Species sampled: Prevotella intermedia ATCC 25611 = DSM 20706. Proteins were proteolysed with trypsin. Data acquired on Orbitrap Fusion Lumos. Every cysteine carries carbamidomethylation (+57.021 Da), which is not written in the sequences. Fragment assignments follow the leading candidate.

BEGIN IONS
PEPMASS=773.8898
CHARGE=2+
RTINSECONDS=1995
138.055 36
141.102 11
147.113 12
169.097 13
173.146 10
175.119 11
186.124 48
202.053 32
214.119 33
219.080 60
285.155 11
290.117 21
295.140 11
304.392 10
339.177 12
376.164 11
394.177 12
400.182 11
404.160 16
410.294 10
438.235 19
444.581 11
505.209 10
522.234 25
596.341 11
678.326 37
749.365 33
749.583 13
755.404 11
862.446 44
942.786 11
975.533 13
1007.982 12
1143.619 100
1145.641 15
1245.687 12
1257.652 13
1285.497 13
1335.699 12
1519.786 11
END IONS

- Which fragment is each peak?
  147.113 → y1
394.177 → y3
522.234 → y4
678.326 → y6
749.365 → y7
862.446 → y8
975.533 → y9
1143.619 → y11
1257.652 → y12
219.080 → b2
290.117 → b3
404.160 → b4
376.164 → y3-H2O
505.209 → y4-NH3
141.102 → internal PA-CO
169.097 → internal PA
285.155 → internal GVQ

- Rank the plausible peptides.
  - AM(ox)ANPALLAGVQCSK (0.99)